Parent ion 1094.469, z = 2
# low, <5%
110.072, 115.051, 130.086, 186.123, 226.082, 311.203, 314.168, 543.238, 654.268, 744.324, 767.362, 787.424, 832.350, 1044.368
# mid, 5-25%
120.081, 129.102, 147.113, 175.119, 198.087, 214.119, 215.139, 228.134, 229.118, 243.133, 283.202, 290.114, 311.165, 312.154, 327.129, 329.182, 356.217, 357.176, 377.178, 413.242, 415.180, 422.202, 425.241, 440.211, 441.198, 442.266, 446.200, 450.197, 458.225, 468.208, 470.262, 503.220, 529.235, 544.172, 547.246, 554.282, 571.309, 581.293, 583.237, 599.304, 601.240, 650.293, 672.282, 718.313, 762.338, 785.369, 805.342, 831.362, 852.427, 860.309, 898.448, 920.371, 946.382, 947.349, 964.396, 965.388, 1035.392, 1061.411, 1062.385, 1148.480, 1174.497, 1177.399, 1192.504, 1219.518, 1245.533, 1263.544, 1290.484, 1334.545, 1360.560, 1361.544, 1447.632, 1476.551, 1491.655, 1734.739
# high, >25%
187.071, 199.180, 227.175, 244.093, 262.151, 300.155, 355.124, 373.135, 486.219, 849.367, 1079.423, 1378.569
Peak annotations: y2 at 262.15, a2 at 199.18, b2 at 227.18, int EG at 187.07, y13-H3PO4 at 1378.57, y10-H3PO4 at 1079.42, int EGG at 244.09, int LEG at 300.16, int EGGE at 373.14, y8-H3PO4 at 849.37, b6 at 599.30, int LEGG at 357.18, y12-H3PO4 at 1263.54, y11-H3PO4 at 1192.50, int LE at 243.13, y5-H3PO4 at 547.25, y1 at 175.12, a6 at 571.31, y9-H3PO4 at 964.40, y10 at 1177.40, y8 at 947.35, y14-H3PO4 at 1491.66, y3 at 377.18, y7-H3PO4 at 762.34, b5 at 470.26, b6-H2O at 581.29, b3 at 356.22, y4-H3PO4 at 446.20, y13 at 1476.55, b4 at 413.24, y11 at 1290.48, int LE-CO at 215.14, y17-H3PO4 at 1734.74, a5 at 442.27, y7 at 860.31, b9 at 898.45, int GEID at 415.18, y4 at 544.17, int ID at 229.12, int EGG-H2O at 226.08, int GG at 115.05, y9-H2O at 1044.37
ID: LLEGGEIDALDDSSQTS[Phospho]DSR
Confidence: near certain
PTMs: phosphorylation on S17
Formula: C84H139N24O42P
Cleavages seen: 14 of 19
Species: Spodoptera frugiperda
Measured neutral mass: 2186.923 Da

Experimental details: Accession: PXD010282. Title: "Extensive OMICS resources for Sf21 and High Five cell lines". Organisms in this study: Spodoptera frugiperda and Trichoplusia ni. The sample: strain: Sf21; material: cells; extract: tryptic peptides, high pH reversed-phase prefractionated; method: MaxQuant Andromeda peak list, HCD FTMS. Protease: trypsin. Where isotope peaks gave a fragment's charge, it was converted to its singly charged m/z.